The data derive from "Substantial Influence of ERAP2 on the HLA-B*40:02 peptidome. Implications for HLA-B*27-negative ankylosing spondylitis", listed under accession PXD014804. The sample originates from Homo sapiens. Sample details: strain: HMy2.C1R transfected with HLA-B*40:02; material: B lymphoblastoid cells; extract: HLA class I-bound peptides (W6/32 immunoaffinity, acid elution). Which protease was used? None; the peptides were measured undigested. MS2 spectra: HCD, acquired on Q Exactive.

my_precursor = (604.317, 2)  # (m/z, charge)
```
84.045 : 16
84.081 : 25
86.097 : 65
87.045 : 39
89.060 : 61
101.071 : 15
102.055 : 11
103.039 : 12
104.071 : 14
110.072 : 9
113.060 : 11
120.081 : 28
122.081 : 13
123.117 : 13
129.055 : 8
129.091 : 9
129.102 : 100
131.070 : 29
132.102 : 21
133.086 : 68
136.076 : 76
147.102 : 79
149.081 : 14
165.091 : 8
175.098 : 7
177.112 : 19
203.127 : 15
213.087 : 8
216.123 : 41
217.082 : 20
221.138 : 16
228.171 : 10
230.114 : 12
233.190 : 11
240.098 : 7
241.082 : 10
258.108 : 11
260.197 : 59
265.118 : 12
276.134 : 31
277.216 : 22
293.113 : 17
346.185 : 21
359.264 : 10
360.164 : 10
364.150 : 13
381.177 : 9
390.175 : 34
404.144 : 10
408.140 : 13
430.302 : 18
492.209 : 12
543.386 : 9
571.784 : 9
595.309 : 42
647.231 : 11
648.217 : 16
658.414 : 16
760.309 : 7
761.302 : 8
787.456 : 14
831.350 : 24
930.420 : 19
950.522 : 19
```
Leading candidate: QEYEDIAVKL - secure
PTMs: none | Formula: C54H86N12O19 | Monoisotopic mass: 1206.6132 Da | Share of listed intensity explained: 40% | Bonds covered: 8 of 9 | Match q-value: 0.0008 | Protein match: UDP-N-acetylglucosamine--peptide N-acetylglucosaminyltransferase 110 kDa subunit (OGT, O15294) | Location: 974-983 | Order not shown by the fragments: Q1-E2
Peak annotations: y1+ 132.102; y2+ 260.197; y3+ 359.264; y4+ 430.302; y5+ 543.386; y6+ 658.414; y7+ 787.456; y8+ 950.522; b2+ 258.108; b2-H2O+ 240.098; b2-NH3+ 241.082; b3-NH3+ 404.144; b5-H2O+ 647.231; b5-NH3+ 648.217; b6-H2O+ 760.309; b6-NH3+ 761.302; b7-H2O+ 831.350; b8-H2O+ 930.420; a1+ 101.071; a2+ 230.114; p-H2O++ 595.309; int. YED 408.140; imm(E-H2O) 84.045; imm(K-NH3) 84.081; imm(L/I) 86.097; imm(E) 102.055; imm(Y) 136.076